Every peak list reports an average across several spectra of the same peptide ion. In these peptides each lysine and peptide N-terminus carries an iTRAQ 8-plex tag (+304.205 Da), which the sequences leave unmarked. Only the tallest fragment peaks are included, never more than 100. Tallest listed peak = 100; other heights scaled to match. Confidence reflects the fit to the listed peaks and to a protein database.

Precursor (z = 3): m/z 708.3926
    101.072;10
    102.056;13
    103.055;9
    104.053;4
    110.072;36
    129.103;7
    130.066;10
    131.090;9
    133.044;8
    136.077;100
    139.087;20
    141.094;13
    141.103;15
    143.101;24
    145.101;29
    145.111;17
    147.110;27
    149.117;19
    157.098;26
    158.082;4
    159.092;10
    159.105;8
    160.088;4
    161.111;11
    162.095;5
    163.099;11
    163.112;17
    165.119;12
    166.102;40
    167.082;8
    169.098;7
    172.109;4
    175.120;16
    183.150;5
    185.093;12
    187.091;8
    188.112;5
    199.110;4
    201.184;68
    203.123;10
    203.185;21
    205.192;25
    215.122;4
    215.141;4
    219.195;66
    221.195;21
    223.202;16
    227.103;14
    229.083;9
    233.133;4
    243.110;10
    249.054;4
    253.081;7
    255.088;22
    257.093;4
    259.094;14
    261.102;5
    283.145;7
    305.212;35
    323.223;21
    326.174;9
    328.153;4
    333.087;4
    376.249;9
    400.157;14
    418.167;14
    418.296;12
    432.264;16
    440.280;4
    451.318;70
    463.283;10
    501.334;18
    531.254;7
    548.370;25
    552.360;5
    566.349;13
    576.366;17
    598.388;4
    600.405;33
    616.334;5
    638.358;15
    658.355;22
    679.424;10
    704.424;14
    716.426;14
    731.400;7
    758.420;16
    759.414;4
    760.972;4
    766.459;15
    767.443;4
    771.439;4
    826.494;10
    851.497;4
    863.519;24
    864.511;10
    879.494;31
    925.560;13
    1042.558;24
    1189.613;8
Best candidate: PVTGGYYFAPSLDK
Conf.: 0.99
Could also be: n/a
Formula: C86[13C]14H151N21[15N]2O27 | Monoisotopic mass: 2122.1560 Da | Intensity explained: 26% | Cleavages seen: 10 of 13 | Protein: Dye-decolorizing peroxidase YfeX (yfeX, P76536) | Stretches of unproven order: P1-V2, T3-G5
Fragment matches: {"immonium Y": 136.077, "tag ion": 305.212, "y5++": 432.264, "y1+": 451.318, "b2+": 501.334, "y2+": 566.349, "y3+": 679.424, "b5+": 716.426, "y4+": 766.459, "a6+": 851.497, "y5+": 863.519, "y5+ isotope": 864.511, "b6+": 879.494, "b7+": 1042.558, "b8+": 1189.613}

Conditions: Sample origin: Escherichia coli. Ions fragmented via HCD.